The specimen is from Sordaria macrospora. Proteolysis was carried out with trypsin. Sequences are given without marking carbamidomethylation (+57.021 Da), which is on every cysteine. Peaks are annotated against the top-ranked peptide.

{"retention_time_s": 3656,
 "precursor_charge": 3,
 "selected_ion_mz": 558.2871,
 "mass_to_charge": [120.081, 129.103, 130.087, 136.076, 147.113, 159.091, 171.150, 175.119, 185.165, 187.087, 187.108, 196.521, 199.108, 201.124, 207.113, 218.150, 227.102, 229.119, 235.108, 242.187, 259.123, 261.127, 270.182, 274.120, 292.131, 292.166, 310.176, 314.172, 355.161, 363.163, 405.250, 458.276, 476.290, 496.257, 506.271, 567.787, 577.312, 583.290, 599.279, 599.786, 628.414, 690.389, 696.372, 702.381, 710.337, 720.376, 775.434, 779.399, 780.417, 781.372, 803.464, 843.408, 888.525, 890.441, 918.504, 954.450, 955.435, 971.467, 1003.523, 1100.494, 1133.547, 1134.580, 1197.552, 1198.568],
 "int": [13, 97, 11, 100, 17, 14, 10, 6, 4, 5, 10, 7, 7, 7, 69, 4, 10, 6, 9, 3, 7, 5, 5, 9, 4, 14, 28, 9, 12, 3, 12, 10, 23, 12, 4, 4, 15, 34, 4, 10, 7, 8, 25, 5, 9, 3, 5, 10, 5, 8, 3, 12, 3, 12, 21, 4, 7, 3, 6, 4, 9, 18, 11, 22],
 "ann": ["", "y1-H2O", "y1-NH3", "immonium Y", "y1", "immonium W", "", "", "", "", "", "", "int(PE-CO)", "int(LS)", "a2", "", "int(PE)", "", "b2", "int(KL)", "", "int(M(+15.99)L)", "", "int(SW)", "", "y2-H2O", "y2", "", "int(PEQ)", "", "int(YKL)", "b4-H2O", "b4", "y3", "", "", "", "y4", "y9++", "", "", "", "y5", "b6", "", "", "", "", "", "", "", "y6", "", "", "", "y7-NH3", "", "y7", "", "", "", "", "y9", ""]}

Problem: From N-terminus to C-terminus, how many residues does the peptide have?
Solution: Residue count: 13.

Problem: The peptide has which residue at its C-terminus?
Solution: It is lysine (K).

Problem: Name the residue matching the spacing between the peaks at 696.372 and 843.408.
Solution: Difference 147.036, in line with methionine (M) with oxidation (residue mass 147.035).

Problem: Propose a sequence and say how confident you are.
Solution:
#1 AYKLPEQM(+15.99)LSWYK [very strong, 99%]

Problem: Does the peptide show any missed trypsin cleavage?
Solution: After K3; 1 in total.